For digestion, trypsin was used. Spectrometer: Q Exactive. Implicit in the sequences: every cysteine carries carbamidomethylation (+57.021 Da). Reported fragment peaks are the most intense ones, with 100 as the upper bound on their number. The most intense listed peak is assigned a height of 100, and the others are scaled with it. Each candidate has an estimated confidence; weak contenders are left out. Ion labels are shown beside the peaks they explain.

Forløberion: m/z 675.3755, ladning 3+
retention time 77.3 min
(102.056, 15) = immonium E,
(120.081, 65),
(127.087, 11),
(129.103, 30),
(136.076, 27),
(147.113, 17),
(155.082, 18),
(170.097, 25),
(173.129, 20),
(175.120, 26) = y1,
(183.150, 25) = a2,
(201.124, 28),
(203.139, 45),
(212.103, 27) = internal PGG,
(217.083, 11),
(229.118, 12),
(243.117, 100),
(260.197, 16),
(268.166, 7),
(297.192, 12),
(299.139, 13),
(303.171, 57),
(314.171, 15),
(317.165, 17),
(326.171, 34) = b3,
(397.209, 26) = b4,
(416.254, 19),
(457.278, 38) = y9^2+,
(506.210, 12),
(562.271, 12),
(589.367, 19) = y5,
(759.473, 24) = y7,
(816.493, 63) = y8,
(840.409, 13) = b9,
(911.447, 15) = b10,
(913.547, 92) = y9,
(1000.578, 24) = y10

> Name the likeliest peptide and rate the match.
{"PLDALGSEGALSPGGLTSLLR": "99%"}

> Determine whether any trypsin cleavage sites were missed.
No missed sites.

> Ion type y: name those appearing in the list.
y1, y5, y7, y8, y9 and y10.

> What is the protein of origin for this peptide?
C4a anaphylatoxin (LOC100059239, A0A9L0R7H5), residues 985 to 1005.